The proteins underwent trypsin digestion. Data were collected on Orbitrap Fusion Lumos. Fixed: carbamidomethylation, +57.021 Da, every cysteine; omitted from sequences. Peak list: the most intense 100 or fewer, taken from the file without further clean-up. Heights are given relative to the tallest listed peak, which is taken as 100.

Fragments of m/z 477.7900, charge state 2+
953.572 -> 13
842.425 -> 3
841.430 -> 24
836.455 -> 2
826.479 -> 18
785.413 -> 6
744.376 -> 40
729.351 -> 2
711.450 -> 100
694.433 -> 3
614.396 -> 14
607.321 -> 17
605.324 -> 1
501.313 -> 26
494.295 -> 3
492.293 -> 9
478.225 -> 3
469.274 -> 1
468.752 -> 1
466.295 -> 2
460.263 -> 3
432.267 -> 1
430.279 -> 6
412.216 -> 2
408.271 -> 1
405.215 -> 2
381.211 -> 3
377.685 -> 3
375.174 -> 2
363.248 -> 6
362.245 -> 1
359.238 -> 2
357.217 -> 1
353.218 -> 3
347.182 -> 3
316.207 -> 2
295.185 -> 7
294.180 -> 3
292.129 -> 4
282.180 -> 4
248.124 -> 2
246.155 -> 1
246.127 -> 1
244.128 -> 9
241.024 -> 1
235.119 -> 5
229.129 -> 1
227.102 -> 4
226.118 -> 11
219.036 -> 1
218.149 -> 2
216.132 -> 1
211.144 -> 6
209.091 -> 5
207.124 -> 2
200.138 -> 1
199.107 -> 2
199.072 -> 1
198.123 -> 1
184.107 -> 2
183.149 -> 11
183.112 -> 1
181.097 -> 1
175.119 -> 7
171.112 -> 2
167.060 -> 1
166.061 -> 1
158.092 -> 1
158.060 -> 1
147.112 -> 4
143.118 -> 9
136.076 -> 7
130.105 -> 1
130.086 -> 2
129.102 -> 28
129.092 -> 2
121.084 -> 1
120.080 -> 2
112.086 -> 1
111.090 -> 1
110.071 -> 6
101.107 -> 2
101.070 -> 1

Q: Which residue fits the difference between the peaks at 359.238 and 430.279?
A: Between the peaks lies a gap of 71.041, matching alanine (A), for which the residue mass is 71.037.

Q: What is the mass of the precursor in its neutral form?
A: It comes to 953.565 Da, via (m/z − 1.00728) × 2.

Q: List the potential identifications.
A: KDPLAALAR, probability 99%

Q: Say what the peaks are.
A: 101.107 is a1 | 112.086 is imm. R-NH3 | 158.092 is y1-NH3 | 175.119 is y1 | 183.149 is PL-CO internal | 211.144 is PL internal | 216.132 is a2 | 226.118 is b2-H2O | 227.102 is b2-NH3 | 229.129 is y2-NH3 | 244.128 is b2 | 246.155 is y2 | 282.180 is PLA internal | 353.218 is PLAA internal | 359.238 is y3 | 430.279 is y4 | 469.274 is precursor-NH3(2+) | 501.313 is y5 | 614.396 is y6 | 694.433 is y7-NH3 | 711.450 is y7 | 826.479 is y8